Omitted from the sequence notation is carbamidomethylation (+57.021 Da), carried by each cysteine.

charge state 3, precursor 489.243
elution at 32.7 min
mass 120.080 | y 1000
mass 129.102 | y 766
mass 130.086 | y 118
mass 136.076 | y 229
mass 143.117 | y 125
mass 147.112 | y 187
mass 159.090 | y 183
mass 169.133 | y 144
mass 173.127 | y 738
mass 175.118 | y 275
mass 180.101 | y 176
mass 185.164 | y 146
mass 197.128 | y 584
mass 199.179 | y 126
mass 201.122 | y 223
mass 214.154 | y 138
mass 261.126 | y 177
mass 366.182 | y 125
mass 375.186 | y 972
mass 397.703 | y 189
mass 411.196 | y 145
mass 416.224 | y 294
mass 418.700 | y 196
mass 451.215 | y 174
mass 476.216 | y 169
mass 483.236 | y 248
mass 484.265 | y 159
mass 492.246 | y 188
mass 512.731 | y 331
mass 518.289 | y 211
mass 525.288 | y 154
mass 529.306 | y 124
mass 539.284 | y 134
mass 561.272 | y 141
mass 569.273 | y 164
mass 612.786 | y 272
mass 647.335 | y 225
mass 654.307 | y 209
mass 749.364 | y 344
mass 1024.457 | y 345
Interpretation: QLSIDDFENKEK
Confidence in the match: very strong
Could also be: nothing close
Matched intensity: 42%; Cleavages seen: 7 of 11; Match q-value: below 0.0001; Source protein: Flocculation protein FLO11 (tsct-2, A0A7R9SUI8); Organism: Caenorhabditis elegans
Fragment assignments:
F immonium	120.080
y1-H2O	129.102
y8	1024.457
y8^2	512.731
y10^2	612.786
p-H2O^3	483.236
y5	647.335
y4	518.289
b6-H2O	654.307
y6^2	397.703
y1	147.112
y9^2	569.273
a2	214.154
b5-H2O	539.284
y1-NH3	130.086

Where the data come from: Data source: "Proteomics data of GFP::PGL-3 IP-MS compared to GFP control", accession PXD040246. Origin (species): Caenorhabditis elegans. Conditions of this sample: material: embryos; treatment: heat stress (26 °C); extract: GFP-Trap immunoprecipitation. The proteins were cleaved with trypsin. The fragmentation method was HCD, and the measurements were made on Orbitrap Exploris 480.